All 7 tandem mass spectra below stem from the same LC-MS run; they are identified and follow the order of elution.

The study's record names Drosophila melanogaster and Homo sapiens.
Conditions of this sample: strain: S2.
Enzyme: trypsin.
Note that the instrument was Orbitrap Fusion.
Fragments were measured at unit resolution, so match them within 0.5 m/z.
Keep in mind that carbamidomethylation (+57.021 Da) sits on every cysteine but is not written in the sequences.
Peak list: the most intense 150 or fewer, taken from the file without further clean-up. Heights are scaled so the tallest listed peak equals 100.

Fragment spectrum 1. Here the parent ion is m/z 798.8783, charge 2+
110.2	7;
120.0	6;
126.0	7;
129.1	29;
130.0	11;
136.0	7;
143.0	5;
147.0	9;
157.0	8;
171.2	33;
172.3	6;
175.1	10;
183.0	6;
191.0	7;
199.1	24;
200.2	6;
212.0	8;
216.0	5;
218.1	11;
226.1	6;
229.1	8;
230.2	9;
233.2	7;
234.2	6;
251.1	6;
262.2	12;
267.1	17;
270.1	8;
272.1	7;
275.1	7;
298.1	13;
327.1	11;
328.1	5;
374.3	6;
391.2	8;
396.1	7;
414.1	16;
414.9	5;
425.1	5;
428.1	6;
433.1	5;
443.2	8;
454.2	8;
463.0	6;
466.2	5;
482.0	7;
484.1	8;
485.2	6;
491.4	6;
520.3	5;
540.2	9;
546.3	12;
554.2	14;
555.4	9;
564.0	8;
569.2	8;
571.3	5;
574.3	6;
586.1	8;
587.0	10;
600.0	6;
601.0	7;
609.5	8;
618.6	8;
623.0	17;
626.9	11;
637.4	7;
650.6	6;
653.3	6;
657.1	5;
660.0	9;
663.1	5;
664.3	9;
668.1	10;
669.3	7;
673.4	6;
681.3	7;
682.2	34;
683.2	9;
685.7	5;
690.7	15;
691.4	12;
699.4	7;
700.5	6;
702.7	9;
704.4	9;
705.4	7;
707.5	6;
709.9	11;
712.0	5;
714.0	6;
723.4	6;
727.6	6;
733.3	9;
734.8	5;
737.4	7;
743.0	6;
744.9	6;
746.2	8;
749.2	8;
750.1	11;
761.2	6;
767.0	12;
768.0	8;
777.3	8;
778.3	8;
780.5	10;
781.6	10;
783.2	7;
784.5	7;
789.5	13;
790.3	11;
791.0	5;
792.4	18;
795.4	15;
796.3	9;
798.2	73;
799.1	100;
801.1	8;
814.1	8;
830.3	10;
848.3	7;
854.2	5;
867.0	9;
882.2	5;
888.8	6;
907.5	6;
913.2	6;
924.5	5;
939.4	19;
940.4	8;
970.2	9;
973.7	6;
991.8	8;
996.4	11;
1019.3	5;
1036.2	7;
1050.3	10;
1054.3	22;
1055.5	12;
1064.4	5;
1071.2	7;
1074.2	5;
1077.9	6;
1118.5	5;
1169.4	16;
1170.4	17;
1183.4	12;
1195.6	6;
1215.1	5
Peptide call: VVQTDDGSIQYESR
P(correct): 99%
Assigned peaks: y5 at 682.2, a2 at 171.2, b2 at 199.1, y9 at 1054.3, y8 at 939.4, y10 at 1169.4, y6 at 795.4, y4 at 554.2, y2 at 262.2, b3 at 327.1, y1 at 175.1, y6 M+1 at 796.3, y5 M+1 at 683.2, y1-H2O at 157.0, y6-NH3 at 778.3, y3 at 391.2, y6-H2O at 777.3, y8 M+1 at 940.4, imm. Y at 136.0, b4 at 428.1

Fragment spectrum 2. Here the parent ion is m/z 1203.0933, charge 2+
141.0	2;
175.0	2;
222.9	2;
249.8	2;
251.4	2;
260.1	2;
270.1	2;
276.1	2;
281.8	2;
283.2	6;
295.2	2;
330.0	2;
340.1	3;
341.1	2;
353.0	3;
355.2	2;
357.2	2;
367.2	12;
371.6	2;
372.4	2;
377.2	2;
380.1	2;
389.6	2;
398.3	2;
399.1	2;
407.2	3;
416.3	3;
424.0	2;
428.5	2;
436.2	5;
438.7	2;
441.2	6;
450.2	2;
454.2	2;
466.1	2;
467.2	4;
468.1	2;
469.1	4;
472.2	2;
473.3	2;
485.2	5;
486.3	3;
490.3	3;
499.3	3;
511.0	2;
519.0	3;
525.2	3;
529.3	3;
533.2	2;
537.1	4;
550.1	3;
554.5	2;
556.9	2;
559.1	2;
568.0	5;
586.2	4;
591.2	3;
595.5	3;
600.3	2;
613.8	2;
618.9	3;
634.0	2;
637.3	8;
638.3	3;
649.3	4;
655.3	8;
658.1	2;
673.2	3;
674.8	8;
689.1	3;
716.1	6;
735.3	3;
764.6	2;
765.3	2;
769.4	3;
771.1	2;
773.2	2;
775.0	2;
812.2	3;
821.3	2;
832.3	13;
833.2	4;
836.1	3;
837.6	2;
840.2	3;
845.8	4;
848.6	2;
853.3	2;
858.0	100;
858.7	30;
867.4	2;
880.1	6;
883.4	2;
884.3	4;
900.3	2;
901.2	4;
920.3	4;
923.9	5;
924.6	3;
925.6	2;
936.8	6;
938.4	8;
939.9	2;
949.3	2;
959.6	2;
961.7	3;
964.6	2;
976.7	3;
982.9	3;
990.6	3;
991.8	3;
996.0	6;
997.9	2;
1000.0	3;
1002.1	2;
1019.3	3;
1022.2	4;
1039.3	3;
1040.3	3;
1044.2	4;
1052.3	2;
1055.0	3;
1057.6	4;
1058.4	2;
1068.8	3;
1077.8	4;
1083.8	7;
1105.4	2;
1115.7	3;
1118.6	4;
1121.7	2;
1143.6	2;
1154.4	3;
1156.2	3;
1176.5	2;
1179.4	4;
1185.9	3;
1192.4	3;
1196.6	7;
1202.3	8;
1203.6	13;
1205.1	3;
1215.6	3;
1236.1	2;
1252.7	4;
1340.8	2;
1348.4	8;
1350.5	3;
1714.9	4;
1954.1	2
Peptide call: STINSTSPPATPSSSASPGSTLTTR
P(correct): 99%
Assigned peaks: y18^2+ at 858.0, y8 at 832.3, b10-H2O at 938.4, b5-H2O at 485.2, y8 M+1 at 833.2, b11 at 1057.6, y18 at 1714.9, b6-H2O at 586.2, b12 at 1154.4, y7 at 735.3, y10 at 990.6, y5 at 591.2, y4 at 490.3, b7-H2O at 673.2, b4 at 416.3, y1 at 175.0, b9-H2O at 867.4, y3 at 377.2, b4-NH3 at 399.1

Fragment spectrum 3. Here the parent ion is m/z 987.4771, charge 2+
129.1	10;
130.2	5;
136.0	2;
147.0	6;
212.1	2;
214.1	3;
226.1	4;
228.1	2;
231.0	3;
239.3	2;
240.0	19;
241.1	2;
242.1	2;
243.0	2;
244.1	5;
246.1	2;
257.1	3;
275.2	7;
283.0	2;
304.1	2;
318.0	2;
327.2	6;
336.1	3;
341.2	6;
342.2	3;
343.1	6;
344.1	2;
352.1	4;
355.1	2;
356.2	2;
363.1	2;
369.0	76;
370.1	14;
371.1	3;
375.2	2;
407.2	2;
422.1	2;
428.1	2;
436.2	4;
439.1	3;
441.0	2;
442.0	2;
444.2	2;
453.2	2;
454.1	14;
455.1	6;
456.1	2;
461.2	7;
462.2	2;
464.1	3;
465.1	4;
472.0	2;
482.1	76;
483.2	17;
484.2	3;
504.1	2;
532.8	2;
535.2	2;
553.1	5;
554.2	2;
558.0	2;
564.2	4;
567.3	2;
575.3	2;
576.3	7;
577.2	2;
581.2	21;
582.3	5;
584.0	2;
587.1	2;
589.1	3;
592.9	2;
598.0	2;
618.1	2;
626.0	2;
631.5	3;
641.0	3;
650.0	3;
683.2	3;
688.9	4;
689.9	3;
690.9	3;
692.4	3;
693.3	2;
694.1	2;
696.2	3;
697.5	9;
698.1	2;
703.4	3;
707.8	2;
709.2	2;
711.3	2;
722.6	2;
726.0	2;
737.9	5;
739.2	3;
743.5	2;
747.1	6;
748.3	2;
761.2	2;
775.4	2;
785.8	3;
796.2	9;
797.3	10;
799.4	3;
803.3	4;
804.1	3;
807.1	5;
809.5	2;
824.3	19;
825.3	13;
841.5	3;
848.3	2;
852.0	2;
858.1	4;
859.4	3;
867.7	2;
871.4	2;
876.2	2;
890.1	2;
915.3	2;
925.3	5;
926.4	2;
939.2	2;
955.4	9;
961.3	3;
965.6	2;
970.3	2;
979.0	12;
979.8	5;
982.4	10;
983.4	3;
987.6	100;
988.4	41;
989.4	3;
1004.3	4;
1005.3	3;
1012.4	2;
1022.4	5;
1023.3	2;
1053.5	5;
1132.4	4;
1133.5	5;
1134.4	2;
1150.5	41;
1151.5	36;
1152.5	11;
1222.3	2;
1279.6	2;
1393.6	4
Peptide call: [Gln->pyro-Glu]-QQELVNEPAGEGYDSVKK
P(correct): 99%
Assigned peaks: b3 at 369.0, b4 at 482.1, y11 at 1150.5, y11 M+1 at 1151.5, b5 at 581.2, b7 at 824.3, b2 at 240.0, b4 M+1 at 483.2, a4 at 454.1, b3 M+1 at 370.1, y9 at 982.4, y1-H2O or y2-H2O^2+ at 129.1, y7 or a7 at 796.2, y13^2+ at 697.5, y2 at 275.2, y4 at 461.2, y5 at 576.3, y1 at 147.0, b5 M+1 at 582.3, y8 at 925.3, y11-NH3 at 1133.5, y10 at 1053.5, y11-H2O at 1132.4, b4-NH3 at 465.1, b3-NH3 at 352.1, b5-NH3 at 564.2, y13 at 1393.6, y6 at 739.2, y9 M+1 at 983.4, y2-H2O at 257.1, b4-H2O at 464.1, imm. Y at 136.0, y12 at 1279.6, y3-H2O at 356.2, a2 at 212.1, y8 M+1 at 926.4, y4 M+1 at 462.2, y11-NH3 M+1 at 1134.4, y4-NH3 at 444.2, y5 M+1 at 577.2

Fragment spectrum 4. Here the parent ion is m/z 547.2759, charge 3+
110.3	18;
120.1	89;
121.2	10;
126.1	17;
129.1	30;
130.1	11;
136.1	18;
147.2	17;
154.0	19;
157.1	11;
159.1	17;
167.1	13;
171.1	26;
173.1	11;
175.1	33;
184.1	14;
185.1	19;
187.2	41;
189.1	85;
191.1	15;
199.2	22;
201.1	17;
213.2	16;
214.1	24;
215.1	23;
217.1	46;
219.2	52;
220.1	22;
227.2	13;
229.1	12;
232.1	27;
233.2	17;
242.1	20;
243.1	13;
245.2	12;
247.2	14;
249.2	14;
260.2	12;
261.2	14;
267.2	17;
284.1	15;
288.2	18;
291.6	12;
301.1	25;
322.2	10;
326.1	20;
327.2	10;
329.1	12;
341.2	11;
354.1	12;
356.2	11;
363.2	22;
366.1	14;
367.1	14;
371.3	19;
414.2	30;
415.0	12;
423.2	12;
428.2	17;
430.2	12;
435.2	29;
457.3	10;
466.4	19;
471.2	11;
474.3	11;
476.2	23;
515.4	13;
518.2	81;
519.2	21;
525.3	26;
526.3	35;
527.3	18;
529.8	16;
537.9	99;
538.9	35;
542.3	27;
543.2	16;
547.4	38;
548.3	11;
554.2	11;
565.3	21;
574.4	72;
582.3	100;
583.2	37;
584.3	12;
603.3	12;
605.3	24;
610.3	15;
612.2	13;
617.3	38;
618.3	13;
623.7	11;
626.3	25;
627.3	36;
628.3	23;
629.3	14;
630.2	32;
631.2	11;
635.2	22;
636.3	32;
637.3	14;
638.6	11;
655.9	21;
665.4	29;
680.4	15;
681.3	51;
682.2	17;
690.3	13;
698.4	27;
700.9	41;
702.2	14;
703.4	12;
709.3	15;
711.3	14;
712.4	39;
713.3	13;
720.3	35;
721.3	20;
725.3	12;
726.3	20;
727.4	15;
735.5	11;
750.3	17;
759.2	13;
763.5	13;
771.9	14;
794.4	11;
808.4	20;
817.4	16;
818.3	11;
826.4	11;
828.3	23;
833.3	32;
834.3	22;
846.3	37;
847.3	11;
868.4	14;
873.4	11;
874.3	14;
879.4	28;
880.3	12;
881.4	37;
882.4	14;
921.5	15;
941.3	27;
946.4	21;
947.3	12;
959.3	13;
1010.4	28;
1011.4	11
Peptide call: SELYHESLVFM[Oxidation]LR
P(correct): 99%
Assigned peaks: y4 at 582.3, imm. F at 120.1, a2 at 189.1, y12^3+ at 518.2, y9^2+ at 574.4, y5 at 681.3, b2 at 217.1, y11^2+ at 712.4, y7 at 881.4, b7 at 846.3, y4 M+1 at 583.2, y1 at 175.1, b5 at 630.2, y3 at 435.2, y8 at 1010.4, y10^2+ at 655.9, imm. Y at 136.1, y2 at 288.2, y5 M+1 at 682.2, b9^2+ at 529.8, y7 M+1 at 882.4, b8 at 959.3, b5-H2O at 612.2, b6 at 759.2, b10^2+ at 603.3, b5 M+1 at 631.2, y6 at 794.4, y8 M+1 at 1011.4, b7 M+1 at 847.3, y1-H2O at 157.1

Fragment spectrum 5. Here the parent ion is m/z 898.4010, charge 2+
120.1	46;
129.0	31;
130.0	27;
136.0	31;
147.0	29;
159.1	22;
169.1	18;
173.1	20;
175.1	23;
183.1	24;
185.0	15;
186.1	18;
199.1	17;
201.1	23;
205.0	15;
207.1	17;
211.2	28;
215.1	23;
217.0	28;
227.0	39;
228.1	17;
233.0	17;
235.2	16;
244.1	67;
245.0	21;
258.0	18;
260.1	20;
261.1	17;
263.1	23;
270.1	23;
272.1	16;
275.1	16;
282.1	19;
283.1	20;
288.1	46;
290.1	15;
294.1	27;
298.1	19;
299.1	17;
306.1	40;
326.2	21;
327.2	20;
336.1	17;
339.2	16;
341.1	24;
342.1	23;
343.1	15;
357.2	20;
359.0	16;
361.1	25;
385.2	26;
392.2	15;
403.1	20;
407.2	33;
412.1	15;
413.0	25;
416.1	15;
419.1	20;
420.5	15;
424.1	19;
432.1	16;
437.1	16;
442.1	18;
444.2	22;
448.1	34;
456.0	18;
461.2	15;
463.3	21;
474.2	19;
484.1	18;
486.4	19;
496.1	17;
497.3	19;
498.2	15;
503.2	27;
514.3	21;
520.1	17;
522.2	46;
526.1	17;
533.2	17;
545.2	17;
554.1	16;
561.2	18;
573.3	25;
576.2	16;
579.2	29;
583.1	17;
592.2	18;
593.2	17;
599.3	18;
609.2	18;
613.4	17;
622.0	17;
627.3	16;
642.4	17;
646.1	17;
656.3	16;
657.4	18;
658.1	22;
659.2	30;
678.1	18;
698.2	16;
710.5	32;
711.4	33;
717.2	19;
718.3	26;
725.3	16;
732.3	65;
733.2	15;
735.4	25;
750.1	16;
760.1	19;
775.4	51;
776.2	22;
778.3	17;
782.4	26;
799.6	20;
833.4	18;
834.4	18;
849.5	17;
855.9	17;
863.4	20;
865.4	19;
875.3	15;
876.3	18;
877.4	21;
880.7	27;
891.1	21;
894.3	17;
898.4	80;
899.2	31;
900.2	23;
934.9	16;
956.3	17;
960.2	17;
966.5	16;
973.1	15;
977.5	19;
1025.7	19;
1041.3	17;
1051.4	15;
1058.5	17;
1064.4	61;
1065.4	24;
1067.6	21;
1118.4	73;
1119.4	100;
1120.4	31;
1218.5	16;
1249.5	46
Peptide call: DQFGMVPGDAWMWQK
P(correct): 98%
Assigned peaks: y9 at 1118.4, b2 at 244.1, b7 at 775.4, imm. F at 120.1, b2-NH3 at 227.0, b4 at 448.1, y1-H2O at 129.0, b5 at 579.2, y1 at 147.0, y3-NH3 at 444.2, imm. W at 159.1, b7 M+1 at 776.2, y4 at 592.2, b5-H2O at 561.2, y5 at 778.3, y6 at 849.5, y2 at 275.1, y3 at 461.2

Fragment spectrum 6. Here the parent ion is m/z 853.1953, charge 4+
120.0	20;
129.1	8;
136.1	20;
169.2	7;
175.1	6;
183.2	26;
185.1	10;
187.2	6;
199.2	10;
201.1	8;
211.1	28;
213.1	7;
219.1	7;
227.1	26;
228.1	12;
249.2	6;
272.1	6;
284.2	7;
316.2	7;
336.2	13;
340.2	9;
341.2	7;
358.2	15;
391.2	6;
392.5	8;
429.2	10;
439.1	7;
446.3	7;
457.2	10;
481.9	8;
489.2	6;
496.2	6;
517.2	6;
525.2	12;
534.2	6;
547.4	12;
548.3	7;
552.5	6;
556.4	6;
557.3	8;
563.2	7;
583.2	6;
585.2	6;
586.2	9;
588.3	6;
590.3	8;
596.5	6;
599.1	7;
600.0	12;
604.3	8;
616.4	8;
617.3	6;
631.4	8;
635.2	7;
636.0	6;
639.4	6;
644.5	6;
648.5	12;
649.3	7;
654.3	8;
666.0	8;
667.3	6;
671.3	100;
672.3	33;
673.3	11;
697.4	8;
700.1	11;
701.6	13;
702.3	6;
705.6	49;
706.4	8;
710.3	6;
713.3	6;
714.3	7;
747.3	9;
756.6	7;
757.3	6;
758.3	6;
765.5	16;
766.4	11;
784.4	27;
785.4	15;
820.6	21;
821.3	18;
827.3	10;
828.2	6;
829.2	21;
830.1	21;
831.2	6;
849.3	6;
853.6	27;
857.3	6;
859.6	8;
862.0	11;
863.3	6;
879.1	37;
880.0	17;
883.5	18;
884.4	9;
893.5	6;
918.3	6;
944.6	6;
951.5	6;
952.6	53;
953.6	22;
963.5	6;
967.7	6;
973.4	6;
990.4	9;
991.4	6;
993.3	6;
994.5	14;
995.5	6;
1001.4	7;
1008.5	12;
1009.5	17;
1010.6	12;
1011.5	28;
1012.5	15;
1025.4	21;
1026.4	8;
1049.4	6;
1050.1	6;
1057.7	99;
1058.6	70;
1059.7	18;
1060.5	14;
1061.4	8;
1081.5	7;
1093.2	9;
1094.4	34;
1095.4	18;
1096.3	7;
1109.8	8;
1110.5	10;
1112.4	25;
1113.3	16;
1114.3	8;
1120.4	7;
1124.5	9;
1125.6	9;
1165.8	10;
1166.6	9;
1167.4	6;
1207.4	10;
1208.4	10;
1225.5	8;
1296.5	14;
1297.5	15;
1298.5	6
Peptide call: SDLFFHDYSLAPLFVQQNYLQVLPQGNKK
P(correct): 99%
Assigned peaks: y6 at 671.3, y18^2+ at 1057.7, y16^2+ at 952.6, y18^3+ at 705.6, y15^2+ at 879.1, b9-H2O at 1094.4, y6 M+1 at 672.3, y9 at 1011.5, y7 at 784.4, b9 at 1112.4, b8 at 1025.4, imm. Y at 136.1, imm. F at 120.0, y8 at 883.5, b9-H2O M+1 at 1095.4, y17^2+ at 1009.5, y13^2+ at 765.5, b9 M+1 at 1113.3, y9 M+1 at 1012.5, y7 M+1 at 785.4, b11 at 1296.5, y9-NH3 at 994.5, y6^2+ at 336.2, b14^2+ at 827.3, b10-H2O at 1207.4, b10-H2O M+1 at 1208.4, y4-NH3 at 429.2, y10 at 1124.5, y19^2+ at 1093.2, b6 at 747.3, y8 M+1 at 884.4, b12^2+ at 697.4, b8 M+1 at 1026.4, b10 at 1225.5, y6-NH3 at 654.3, y4 at 446.3, b3 at 316.2, a2 at 175.1, y9-NH3 M+1 at 995.5

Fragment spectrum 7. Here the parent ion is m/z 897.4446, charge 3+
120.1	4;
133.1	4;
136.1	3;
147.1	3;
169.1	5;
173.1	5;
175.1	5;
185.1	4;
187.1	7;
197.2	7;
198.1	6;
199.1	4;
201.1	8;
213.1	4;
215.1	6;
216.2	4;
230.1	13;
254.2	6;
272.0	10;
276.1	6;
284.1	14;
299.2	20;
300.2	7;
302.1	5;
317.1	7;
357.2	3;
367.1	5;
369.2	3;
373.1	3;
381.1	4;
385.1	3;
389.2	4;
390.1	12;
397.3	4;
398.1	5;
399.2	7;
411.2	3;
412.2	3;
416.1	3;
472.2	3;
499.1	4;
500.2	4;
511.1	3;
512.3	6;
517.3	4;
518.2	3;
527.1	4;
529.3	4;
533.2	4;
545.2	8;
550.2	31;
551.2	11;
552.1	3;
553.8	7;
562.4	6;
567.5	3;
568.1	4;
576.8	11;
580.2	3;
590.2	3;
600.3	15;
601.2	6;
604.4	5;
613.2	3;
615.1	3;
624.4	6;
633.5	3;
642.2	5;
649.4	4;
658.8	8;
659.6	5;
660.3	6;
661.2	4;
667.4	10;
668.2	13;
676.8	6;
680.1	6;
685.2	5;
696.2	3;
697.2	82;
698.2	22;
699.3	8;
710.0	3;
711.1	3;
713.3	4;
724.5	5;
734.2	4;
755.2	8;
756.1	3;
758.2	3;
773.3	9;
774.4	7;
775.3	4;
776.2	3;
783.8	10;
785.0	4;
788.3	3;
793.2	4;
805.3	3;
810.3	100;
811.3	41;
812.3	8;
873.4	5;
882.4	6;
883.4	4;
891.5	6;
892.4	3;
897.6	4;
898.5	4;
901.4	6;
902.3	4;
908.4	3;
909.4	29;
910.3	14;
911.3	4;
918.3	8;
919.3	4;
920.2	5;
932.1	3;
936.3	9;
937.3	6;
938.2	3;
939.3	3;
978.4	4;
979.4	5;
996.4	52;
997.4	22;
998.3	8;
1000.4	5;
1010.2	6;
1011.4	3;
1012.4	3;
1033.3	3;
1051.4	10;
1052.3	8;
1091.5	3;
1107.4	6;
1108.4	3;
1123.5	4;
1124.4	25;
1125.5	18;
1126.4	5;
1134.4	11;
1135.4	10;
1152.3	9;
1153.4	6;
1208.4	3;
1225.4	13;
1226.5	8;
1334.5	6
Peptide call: LGTLCDLYDTLSITQSVIFCNTR
P(correct): 99%
Assigned peaks: y6 at 810.3, y5 at 697.2, y8 at 996.4, y6 M+1 at 811.3, y4 at 550.2, y7 at 909.4, y9 at 1124.4, y5 M+1 at 698.2, y9 M+1 at 1125.5, y7 M+1 at 910.3, y10 at 1225.4, b12-H2O^2+ or b12-NH3^2+ at 668.2, y3 at 390.1, b10-H2O at 1134.4, y4 M+1 at 551.2, b10^2+ at 576.8, b14^2+ at 783.8, b3 at 272.0, b9 at 1051.4, b10-H2O M+1 at 1135.4, b7 at 773.3, b10 at 1152.3, b8 at 936.3, b8-H2O at 918.3, b5 at 545.2, y10 M+1 at 1226.5, b9 M+1 at 1052.3, b7-H2O at 755.2, y2 at 276.1, b6 at 660.3, b8 M+1 at 937.3, b4-H2O at 367.1, b6-H2O at 642.2, y1 at 175.1, y8-H2O at 978.4, y12^2+ at 713.3, b8-H2O M+1 at 919.3, imm. F at 120.1, b7-H2O M+1 at 756.1, b9-H2O at 1033.3, b4 at 385.1